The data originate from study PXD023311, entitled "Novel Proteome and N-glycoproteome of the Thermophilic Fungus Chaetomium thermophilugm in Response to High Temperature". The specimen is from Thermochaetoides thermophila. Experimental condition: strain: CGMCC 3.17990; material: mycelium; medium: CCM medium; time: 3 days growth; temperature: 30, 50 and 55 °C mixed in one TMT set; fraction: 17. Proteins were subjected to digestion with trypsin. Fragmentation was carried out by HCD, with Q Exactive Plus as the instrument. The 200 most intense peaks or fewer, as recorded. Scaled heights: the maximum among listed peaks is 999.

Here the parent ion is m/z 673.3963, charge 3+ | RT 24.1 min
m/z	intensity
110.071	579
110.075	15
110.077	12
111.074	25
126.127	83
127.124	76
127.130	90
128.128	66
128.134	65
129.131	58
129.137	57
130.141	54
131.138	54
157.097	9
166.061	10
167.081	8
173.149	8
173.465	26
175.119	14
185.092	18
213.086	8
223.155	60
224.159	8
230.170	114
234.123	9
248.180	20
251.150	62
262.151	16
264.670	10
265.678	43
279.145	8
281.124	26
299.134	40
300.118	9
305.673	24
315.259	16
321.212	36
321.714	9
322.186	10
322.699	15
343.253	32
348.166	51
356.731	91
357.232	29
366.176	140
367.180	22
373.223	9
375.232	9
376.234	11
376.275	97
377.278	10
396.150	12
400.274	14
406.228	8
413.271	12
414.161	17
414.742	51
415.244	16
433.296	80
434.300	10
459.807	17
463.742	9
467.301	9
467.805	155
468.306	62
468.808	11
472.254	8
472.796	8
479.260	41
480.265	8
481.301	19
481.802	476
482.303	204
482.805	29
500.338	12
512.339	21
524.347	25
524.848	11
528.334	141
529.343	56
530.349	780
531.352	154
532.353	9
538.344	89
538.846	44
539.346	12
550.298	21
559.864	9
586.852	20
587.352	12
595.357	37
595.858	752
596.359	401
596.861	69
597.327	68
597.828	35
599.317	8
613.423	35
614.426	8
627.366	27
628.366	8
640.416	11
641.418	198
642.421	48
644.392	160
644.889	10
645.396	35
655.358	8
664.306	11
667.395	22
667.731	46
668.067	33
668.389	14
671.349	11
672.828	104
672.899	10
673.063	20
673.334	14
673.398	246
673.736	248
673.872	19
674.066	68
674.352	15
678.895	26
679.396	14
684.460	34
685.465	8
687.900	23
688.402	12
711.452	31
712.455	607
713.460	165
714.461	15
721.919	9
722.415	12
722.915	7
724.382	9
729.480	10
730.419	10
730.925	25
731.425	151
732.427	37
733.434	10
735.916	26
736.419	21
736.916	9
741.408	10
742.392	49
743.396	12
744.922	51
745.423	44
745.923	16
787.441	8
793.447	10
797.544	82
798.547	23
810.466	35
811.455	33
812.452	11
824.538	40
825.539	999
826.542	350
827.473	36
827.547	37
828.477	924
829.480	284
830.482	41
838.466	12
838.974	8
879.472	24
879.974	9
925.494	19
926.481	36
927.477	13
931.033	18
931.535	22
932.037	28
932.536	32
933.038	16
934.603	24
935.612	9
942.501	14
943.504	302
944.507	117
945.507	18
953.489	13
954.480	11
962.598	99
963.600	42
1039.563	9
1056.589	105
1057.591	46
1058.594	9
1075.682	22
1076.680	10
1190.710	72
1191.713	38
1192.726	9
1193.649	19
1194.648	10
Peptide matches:
* [+229.1629]-LGQIALHIDPSNPGK[+229.1629] (firm)
Modified residues: a TMT 6/10/11-plex tag on the N-terminus and a TMT 6/10/11-plex tag on K15; Molecular formula: C85[13C]8H154N22[15N]2O25; Precursor error: -2.7 ppm; Bond coverage: 14 of 14; Precursor neutral mass: 2017.167 Da
Peak annotations:
- Imm-H, 110.071
- Imm-H M+1, 111.074
- reporter ion, 126.127
- reporter ion, 127.124
- reporter ion, 127.130
- reporter ion, 128.128
- reporter ion, 128.134
- reporter ion, 129.131
- reporter ion, 129.137
- reporter ion, 130.141
- reporter ion, 131.138
- internal-PS-CO, 157.097
- internal-PS-H2O, 167.081
- internal-PS, 185.092
- internal-DP, 213.086
- internal-LH-CO, 223.155
- internal-LH-CO M+1, 224.159
- cleaved tag, 230.170
- internal-LH, 251.150
- y3++, 265.678
- internal-PSN-H2O, 281.124
- internal-PSN, 299.134
- internal-DPS, 300.118
- a1, 315.259
- internal-ALH, 322.186
- y4++, 322.699
- b1, 343.253
- internal-HID, 366.176
- internal-HID M+1, 367.180
- y1, 376.275
- y1 M+1, 377.278
- b2, 400.274
- y6-NH3++, 406.228
- internal-DPSN, 414.161
- y6++, 414.742
- y6++ M+1, 415.244
- y2, 433.296
- y2 M+1, 434.300
- y7-NH3++, 463.742
- y7++, 472.254
- b7-H2O++, 472.796
- internal-LHID, 479.260
- internal-LHID M+1, 480.265
- b7++, 481.802
- b7++ M+1, 482.303
- b7++ M+2, 482.805
- a3, 500.338
- y3-H2O, 512.339
- b3, 528.334
- y3, 530.349
- y3 M+1, 531.352
- y3 M+2, 532.353
- b8++, 538.344
- b8++ M+1, 538.846
- b8++ M+2, 539.346
- b9-H2O++, 586.852
- b9-H2O++ M+1, 587.352
- b9++, 595.858
- b9++ M+1, 596.359
- b9++ M+2, 596.861
- y9++, 597.327
- y9++ M+1, 597.828
- a4, 613.423
- a4 M+1, 614.426
- y4-NH3, 627.366
- y4-NH3 M+1, 628.366
- b4, 641.418
- b4 M+1, 642.421
- y4, 644.392
- y4 M+1, 645.396
- p-H2O+++, 667.395
- p-H2O+++ M+1, 667.731
- p-H2O+++ M+2, 668.067
- p+++, 673.398
- p+++ M+1, 673.736
- p+++ M+2, 674.066
- b11-H2O++, 678.895
- b11-H2O++ M+1, 679.396
- a5, 684.460
- a5 M+1, 685.465
- b11++, 687.900
- b11++ M+1, 688.402
- b5, 712.455
- b5 M+1, 713.460
- b5 M+2, 714.461
- y5, 731.425
- y5 M+1, 732.427
- y5 M+2, 733.434
- b12-H2O++, 735.916
- b12-H2O++ M+1, 736.419
- b12-H2O++ M+2, 736.916
- b12++, 744.922
- b12++ M+1, 745.423
- b12++ M+2, 745.923
- b13++, 793.447
- a6, 797.544
- a6 M+1, 798.547
- y6-H2O, 810.466
- y6-NH3, 811.455
- y6-NH3 M+1, 812.452
- b6, 825.539
- b6 M+1, 826.542
- b6 M+2, 827.547
- y6, 828.477
- y6 M+1, 829.480
- y6 M+2, 830.482
- y14++, 838.466
- y14++ M+1, 838.974
- y7-H2O, 925.494
- y7-NH3, 926.481
- y7-NH3 M+1, 927.477
- a7, 934.603
- a7 M+1, 935.612
- y7, 943.504
- y7 M+1, 944.507
- y7 M+2, 945.507
- b7, 962.598
- b7 M+1, 963.600
- y8-NH3, 1039.563
- y8, 1056.589
- y8 M+1, 1057.591
- y8 M+2, 1058.594
- b8, 1075.682
- b8 M+1, 1076.680
- b9, 1190.710
- b9 M+1, 1191.713
- b9 M+2, 1192.726
- y9, 1193.649
- y9 M+1, 1194.648